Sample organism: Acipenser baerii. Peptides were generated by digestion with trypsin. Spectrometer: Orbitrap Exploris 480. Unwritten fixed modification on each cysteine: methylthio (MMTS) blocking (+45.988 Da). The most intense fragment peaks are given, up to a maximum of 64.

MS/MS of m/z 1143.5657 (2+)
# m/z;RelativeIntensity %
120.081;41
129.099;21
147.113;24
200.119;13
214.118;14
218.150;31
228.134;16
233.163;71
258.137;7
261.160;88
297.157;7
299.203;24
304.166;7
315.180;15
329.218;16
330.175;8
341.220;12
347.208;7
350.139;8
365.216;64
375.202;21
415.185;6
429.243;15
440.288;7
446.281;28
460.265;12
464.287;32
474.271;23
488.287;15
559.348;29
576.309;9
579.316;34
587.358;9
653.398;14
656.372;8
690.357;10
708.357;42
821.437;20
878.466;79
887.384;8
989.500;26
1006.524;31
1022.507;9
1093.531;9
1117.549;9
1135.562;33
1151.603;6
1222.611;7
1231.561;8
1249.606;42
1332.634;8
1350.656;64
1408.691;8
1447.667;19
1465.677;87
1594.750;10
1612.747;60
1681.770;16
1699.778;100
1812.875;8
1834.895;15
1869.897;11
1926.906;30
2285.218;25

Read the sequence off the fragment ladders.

The uncharged mass of the precursor at m/z 1143.5657 (2+) is 2285.117 Da.

The y series goes from the C-terminus, and its starting value is water plus a proton (19.018):
y1 147.113: +128.095 = K
y2 218.150: +71.037 = A
y3 365.216: +147.066 = F
y4 464.287: +99.071 = V
y5 579.316: +115.029 = D
y6 708.357: +129.041 = E
y7 821.437: +113.080 = L/I
y8 878.466: +57.029 = G
y9 1006.524: +128.058 = Q
y10 1135.562: +129.038 = E
y11 1249.606: +114.044 = N
y12 1350.656: +101.050 = T
y14 1612.747: +262.091 = tentatively C(+45.99) + L/I, or D + F, or M + M, order unknown
y15 1699.778: +87.031 = S
y16 1812.875: +113.097 = L/I
y17 1869.897: +57.022 = G
y18 1926.906: +57.009 = G
What remains between the final y ion and the whole peptide (MH+)? 359.22 = a gap that this step does not resolve

Stepping through the b ions from the N-terminus, beginning from a proton (1.007):
b2 261.160: +260.153 = tentatively F + L/I, order unknown
b? 474.271: +213.111 = tentatively G + R, or N + V, order unknown
b? 587.358: +113.087 = L/I
b? 1408.691: +821.333 = a gap that this step does not resolve

Given the precursor mass, the b ion at 261.160 and the y ion at 1926.906 break bonds that are 99.07 apart: V

Reading, N- to C-terminus: [260.153 Da]VGGLS[262.091 Da]TNEQGLEDVFAK (unresolved stretches are given as masses). L stands for leucine or isoleucine, which have the same mass.

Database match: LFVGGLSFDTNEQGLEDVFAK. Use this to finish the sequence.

- LF: calculated 260.152, observed 260.153
- FD: calculated 262.095, observed 262.091
Whole peptide: calculated 2285.122 Da, measured 2285.117.

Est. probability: 0.99
Peak identities: 147.113 -> y_1; 218.150 -> y_2; 365.216 -> y_3; 464.287 -> y_4; 579.316 -> y_5; 708.357 -> y_6; 821.437 -> y_7; 878.466 -> y_8; 1006.524 -> y_9; 1135.562 -> y_10; 1249.606 -> y_11; 1350.656 -> y_12; 1612.747 -> y_14; 1699.778 -> y_15; 1812.875 -> y_16; 1869.897 -> y_17; 1926.906 -> y_18; 261.160 -> b_2; 474.271 -> b_5; 587.358 -> b_6; 1408.691 -> b_13; 347.208 -> y_3-H2O; 989.500 -> y_9-NH3; 1117.549 -> y_10-H2O; 1332.634 -> y_12-H2O; 1594.750 -> y_14-H2O; 1681.770 -> y_15-H2O; 656.372 -> b_7-H2O; 233.163 -> a_2; 214.118 -> int(VGG); 228.134 -> int(GGL); 304.166 -> int(FVG); 415.185 -> int(GLED); 120.081 -> immonium F